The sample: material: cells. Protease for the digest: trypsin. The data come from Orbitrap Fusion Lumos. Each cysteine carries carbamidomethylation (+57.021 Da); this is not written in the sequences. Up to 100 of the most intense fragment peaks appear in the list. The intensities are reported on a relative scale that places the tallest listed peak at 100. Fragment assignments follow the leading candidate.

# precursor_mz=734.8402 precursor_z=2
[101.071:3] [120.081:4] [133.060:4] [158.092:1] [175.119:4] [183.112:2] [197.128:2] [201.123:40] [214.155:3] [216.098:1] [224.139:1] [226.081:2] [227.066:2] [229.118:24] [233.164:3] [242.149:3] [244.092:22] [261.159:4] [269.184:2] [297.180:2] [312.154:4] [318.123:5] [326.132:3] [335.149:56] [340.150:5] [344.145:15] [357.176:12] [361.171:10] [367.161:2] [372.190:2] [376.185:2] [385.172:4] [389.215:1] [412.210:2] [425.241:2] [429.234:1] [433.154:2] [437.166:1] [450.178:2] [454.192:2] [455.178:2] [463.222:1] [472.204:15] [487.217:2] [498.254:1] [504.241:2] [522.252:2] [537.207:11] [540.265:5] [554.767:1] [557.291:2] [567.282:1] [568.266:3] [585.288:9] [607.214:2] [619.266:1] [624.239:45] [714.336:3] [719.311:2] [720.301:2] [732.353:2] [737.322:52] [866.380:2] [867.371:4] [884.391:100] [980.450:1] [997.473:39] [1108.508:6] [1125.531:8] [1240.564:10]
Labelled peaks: imm. Q 101.071 | imm. F 120.081 | y1-17 158.092 | y1 175.119 | a2 201.123 | internal QL-28 214.155 | internal DQ-28 216.098 | b2 229.118 | internal LF-28 233.164 | internal QL 242.149 | internal DQ 244.092 | internal LF 261.159 | y2-17 318.123 | b3-18 326.132 | y2 335.149 | b3 344.145 | internal LDQ 357.176 | internal QLF 389.215 | y3-17 433.154 | y3 450.178 | b4-18 454.192 | b4-17 455.178 | b4 472.204 | internal DQLF 504.241 | y4 537.207 | a5 557.291 | b5 585.288 | y5-17 607.214 | y5 624.239 | y6-18 719.311 | y6-17 720.301 | b6 732.353 | y6 737.322 | y7-18 866.380 | y7-17 867.371 | y7 884.391 | y8-17 980.450 | y8 997.473 | y9-17 1108.508 | y9 1125.531 | y10 1240.564
Top hit: DLDQLFLSSDCR
Estimated confidence: near certain
Modified residues: only the fixed ones
Precursor error: -0.4 ppm
Explained intensity: 88%
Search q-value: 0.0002